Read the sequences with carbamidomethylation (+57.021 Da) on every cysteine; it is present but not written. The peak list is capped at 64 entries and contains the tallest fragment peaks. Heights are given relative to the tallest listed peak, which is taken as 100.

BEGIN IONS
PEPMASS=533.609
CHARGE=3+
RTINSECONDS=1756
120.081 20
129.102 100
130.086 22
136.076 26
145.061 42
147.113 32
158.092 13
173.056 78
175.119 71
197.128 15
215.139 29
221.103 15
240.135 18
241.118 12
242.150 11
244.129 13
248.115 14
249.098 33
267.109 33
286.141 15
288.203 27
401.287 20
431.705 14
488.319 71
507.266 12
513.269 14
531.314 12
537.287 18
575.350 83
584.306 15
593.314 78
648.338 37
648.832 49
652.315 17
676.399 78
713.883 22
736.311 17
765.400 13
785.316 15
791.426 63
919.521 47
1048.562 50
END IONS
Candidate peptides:
* [+43.0058]-ELQHEKDTSSLLR (confidence 99%)
Mods: carbamylation on the N-terminus; Elemental formula: C66H111N21O25; Theoretical neutral mass: 1597.8060 Da; Bond coverage: 12 of 12; From protein: RUN and FYVE domain-containing protein 1 (RUFY1, Q96T51); Position in protein: 564-576; Taxon: Homo sapiens; Observed mass: 1597.805 Da; Stretches of unproven order: none
What each peak is:
175.12  y1
288.20  y2
401.29  y3
488.32  y4
575.35  y5
676.40  y6
791.43  y7
919.52  y8
1048.56  y9
593.31  y10²⁺
713.88  y12²⁺
173.06  b1
286.14  b2
158.09  y1-NH3
584.31  y10-H2O²⁺
648.34  y11-H2O²⁺
648.83  y11-NH3²⁺
145.06  a1
242.15  LQ internal
244.13  KD internal
249.10  HE-H2O internal
267.11  HE internal

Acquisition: Sampled organism(s): Homo sapiens. Sample details: clinical group: histologically normal; time: adult; material: natural killer cells; extract: basic reversed-phase peptide fractionation; method: basic reversed-phase fractionation, LTQ Orbitrap Elite; fraction: 21. The digesting enzyme was trypsin. Fragmentation type: HCD.